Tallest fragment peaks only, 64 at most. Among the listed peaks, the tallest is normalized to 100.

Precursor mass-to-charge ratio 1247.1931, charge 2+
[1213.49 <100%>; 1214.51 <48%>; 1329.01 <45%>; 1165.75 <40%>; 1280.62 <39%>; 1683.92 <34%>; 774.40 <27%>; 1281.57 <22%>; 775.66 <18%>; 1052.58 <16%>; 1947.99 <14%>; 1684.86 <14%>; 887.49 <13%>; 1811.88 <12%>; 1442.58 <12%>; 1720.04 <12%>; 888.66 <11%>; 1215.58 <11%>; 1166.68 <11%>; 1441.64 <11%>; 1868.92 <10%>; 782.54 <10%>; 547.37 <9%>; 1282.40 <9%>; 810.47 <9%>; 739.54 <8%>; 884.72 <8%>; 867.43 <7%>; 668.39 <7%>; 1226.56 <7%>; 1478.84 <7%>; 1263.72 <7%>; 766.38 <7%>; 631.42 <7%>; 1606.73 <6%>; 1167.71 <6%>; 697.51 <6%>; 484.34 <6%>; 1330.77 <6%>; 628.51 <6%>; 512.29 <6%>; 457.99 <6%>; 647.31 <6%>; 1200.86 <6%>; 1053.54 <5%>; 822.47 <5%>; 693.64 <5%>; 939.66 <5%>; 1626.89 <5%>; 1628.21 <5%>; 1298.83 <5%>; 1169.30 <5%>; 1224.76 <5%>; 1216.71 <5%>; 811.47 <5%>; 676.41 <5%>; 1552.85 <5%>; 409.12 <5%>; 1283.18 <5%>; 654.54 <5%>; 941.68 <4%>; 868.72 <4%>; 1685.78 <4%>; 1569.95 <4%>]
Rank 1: IPLVTTGGAGGQIDPTQIQVTDLAK [99%]
Modifications: none; Chemical formula: C109H185N29O37; Matched intensity: 70%; Backbone bonds with an ion: 13 of 24; Organism: Escherichia coli; Neutral mass: 2492.372 Da; Stretches of unproven order: I1-T6, P15-T16, Q19-V20, T21-K25
Ions assigned:
y5 547.37
a7 654.54
b8 739.54
y7 774.40
a9 782.54
b9 810.47
b9 isotope 811.47
b10 867.43
y8 887.49
b12 1052.58
b12 isotope 1053.54
b13 1165.75
b13 isotope 1166.68
y11 1213.49
y11 isotope 1214.51
b14-17 1263.72
b14 1280.62
b14 isotope 1281.57
y12 1329.01
y13 1441.64
b16 1478.84
y14-17 1552.85
y14 1569.95
b17 1606.73
y15 1626.89
y16 1683.92
y16 isotope 1684.86
b18 1720.04
y18 1811.88
y19 1868.92

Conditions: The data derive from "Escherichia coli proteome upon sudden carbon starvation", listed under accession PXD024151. In terms of species, the sample is from Escherichia coli. Sample details: material: cells. The proteins had been digested by trypsin. Acquisition: CID on LTQ Orbitrap Elite. Low-resolution MS/MS; allow 0.5 m/z on fragment masses.